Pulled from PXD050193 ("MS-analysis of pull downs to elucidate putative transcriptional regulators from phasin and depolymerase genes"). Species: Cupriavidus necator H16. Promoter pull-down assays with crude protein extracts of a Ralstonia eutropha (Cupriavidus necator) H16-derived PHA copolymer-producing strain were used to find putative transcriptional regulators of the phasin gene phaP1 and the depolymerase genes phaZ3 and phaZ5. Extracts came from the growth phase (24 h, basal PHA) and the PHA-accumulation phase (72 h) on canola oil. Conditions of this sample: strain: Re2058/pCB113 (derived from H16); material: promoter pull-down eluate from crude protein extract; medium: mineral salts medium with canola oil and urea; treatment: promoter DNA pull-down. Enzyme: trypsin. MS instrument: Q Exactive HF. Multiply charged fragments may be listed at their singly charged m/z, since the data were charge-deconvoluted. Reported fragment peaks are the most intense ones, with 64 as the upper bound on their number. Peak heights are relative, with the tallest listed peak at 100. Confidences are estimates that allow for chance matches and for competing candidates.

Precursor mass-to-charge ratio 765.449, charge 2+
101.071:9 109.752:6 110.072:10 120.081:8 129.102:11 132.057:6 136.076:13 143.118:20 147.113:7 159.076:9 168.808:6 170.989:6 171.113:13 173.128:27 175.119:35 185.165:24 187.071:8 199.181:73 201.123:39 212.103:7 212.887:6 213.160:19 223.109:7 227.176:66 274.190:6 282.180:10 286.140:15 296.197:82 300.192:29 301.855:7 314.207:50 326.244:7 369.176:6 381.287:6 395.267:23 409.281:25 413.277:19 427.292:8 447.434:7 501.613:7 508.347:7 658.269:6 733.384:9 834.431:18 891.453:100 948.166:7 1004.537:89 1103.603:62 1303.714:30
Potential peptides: {"LISIVIGTTTEQVR": "99%"}
Modifications: none; Elemental formula: C67H120N18O22; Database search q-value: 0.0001; Residues the ladder does not order: T9-Q12
Assignments: {"y1 +R": 175.119, "y2 +V": 274.190, "y6": 733.384, "y7 +T": 834.431, "y8 +G": 891.453, "y9 +I": 1004.537, "y10 +V": 1103.603, "y12 +SI": 1303.714, "b2 +LI": 227.176, "b3 +S": 314.207, "b4 +I": 427.292, "b3-H2O": 296.197, "b4-H2O": 409.281, "b5-H2O": 508.347, "a2": 199.181, "int IG-CO": 143.118, "int GT": 159.076, "int IG": 171.113, "int IS-CO": 173.128, "int IV-CO": 185.165, "int IS": 201.123, "int IV": 213.160, "int SIV-H2O": 282.180, "int SIV": 300.192, "int IVI": 326.244, "int ISIV": 413.277, "imm(Q)": 101.071}